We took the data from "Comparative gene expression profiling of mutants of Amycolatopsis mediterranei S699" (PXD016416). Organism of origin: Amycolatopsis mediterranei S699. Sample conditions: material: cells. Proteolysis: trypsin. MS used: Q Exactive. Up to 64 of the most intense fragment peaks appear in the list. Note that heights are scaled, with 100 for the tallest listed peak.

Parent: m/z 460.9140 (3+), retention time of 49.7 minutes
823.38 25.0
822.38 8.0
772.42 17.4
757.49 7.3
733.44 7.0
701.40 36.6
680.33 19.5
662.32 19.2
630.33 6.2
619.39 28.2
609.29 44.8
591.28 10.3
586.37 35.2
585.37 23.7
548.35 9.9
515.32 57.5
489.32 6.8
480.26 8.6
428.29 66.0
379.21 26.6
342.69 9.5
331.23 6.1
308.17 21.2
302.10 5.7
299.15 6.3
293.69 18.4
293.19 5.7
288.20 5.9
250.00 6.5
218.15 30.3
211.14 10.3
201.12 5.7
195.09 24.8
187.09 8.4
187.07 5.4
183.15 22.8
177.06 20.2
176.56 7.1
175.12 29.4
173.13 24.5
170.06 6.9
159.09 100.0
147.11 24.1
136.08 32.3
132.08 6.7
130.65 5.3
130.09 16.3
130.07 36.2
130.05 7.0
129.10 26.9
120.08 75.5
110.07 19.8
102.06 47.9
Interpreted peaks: imm W = 159.09 | y4 = 428.29 | y5 = 515.32 | imm E = 102.06 | b6 = 609.29 | y6 = 701.40 | y2 = 218.15 | y1-H2O = 129.10 | b4 = 379.21 | b2 = 195.09 | y1 = 147.11 | int. PL-CO = 183.15 | b3 = 308.17 | imm H = 110.07 | b7 = 680.33 | b7-H2O = 662.32 | y1-NH3 = 130.09 | int. PL = 211.14 | b6-H2O = 591.28 | y6-NH3²⁺ = 342.69 | b5 = 480.26 | y3 = 331.23 | y2-NH3 = 201.12
Best match: HGIATEAWSPLAK - near certain
Modified residues: none
Formula: C63H97N17O18
Error: +0.3 ppm
Explained intensity: 57%
Organism: Amycolatopsis mediterranei